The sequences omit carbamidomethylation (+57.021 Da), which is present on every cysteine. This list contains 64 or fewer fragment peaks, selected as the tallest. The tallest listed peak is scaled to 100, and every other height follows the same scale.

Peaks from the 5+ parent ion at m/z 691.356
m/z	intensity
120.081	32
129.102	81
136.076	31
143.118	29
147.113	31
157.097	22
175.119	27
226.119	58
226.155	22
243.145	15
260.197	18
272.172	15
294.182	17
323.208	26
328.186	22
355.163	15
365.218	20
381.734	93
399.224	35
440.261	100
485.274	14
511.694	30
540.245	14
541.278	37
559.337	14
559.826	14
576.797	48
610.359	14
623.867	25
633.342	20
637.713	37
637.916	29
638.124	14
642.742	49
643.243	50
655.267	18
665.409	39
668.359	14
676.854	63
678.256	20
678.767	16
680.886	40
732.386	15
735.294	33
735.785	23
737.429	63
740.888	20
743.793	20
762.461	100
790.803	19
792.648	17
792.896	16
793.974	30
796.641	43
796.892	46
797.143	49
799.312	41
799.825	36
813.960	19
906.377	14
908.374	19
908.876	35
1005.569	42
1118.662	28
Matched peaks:
  175.12 y1+
  272.17 y2+
  440.26 y4+
  665.41 y6+
  762.46 y7+
  381.73 y7++
  559.83 y10++
  623.87 y11++
  680.89 y12++
  737.43 y13++
  793.97 y14++
  610.36 y16+++
  157.10 b2+
  129.10 a2+
  323.21 int(PPK)
  355.16 int(PQE)
  485.27 int(KINE)
  540.25 int(PQENA)
  655.27 int(PQENAD)
  120.08 imm(F)
Proposed peptide: VGIPQENADHDDFDANQLLNKINEPPKPAPR
Match probability: 0.90
PTMs: none
Explained intensity: 38%
From protein: Disabled homolog 2 (DAB2, P98082)
Protein positions: 690-720
Observed mass: 3451.744 Da

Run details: The biological material was derived from Homo sapiens. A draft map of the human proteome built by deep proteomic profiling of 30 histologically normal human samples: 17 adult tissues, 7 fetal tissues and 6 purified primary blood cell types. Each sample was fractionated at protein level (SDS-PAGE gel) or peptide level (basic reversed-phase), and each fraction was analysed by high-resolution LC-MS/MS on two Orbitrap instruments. The sample: clinical group: histologically normal; time: fetal; material: gut; extract: basic reversed-phase peptide fractionation; method: basic reversed-phase fractionation, LTQ Orbitrap Elite; fraction: 24. enzyme=trypsin. Fragmentation = HCD.